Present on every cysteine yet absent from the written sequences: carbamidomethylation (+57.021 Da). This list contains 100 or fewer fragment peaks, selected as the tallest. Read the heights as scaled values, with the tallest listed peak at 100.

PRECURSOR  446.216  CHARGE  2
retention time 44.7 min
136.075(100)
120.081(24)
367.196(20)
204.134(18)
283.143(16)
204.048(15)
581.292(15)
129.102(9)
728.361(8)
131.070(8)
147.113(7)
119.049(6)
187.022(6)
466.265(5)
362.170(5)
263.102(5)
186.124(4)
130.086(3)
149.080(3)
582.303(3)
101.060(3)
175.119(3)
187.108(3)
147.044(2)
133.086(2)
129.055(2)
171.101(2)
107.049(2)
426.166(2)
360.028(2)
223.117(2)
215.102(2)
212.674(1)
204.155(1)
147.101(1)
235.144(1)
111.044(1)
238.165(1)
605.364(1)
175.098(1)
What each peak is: 147.113 y_1 +K; 204.134 y_2 +G; 367.196 y_3 +Y; 466.265 y_4 +V; 581.292 y_5 +D; 728.361 y_6 +F; 426.166 b_3 +YFD; 129.102 y_1-H2O; 130.086 y_1-NH3; 186.124 y_2-H2O; 187.108 y_2-NH3; 283.143 a_2; 215.102 int(DV); 263.102 int(FD); 362.170 int(FDV); 120.081 F immonium; 136.075 Y immonium
Best hit: YFDVYGK [confident]
Molecular formula: C44H58N8O12
Monoisotopic mass: 890.4174 Da
Cleavages seen: 6 of 6
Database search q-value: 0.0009
Protein match: D-glucuronyl C5-epimerase (GLCE, O94923)
Location: 136-142
Species: Homo sapiens
Precursor neutral mass: 890.417 Da
Order not fixed by the main ion series: none

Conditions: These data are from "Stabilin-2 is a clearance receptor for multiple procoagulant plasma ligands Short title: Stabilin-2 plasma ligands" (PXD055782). Species: Homo sapiens. Experimental condition: material: cultured cells incubated with human plasma; treatment: human plasma and biotin (TurboID proximity labeling); extract: streptavidin pull-down of biotinylated proteins. Proteins were proteolysed with trypsin. Run on Q Exactive, fragmented with HCD.